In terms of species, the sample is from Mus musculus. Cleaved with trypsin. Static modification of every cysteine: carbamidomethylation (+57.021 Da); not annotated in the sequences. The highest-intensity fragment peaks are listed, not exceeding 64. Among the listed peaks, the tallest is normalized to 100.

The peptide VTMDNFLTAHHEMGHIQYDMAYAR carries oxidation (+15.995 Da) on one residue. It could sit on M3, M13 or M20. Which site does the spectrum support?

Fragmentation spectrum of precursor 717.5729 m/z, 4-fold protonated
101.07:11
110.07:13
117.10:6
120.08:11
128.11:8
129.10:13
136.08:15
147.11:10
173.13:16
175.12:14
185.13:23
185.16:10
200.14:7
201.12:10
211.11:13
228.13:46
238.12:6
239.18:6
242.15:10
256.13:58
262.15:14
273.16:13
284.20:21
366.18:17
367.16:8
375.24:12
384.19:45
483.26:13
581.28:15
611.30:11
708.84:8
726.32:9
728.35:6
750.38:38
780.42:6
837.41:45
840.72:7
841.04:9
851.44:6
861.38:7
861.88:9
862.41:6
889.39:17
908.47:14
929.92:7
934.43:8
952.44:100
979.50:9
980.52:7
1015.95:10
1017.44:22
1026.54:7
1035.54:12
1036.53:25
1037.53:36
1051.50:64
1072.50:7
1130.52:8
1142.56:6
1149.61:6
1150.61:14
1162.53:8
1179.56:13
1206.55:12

So it is M3: VTM(ox)DNFLTAHHEMGHIQYDMAYAR. y_14++ at 861.38, y_17++ at 1015.95 and y_18++ at 1072.50: consistent with M3, not with M13. Compatible with y_5 at 611.30, y_7 at 889.39 and y_8 at 1017.44: M3. Not compatible: M20.

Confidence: 0.98
What each peak is:
y_8 1017.44
y_7 889.39
a_2 173.13
immonium Y 136.08
y_1 175.12
immonium H 110.07
y_5 611.30
immonium F 120.08
immonium Q 101.07
b_2 201.12
y_17++ 1015.95
y_6 726.32
y_14++ isotope 861.88
y_9 1130.52
y_14++ 861.38
y_18++ 1072.50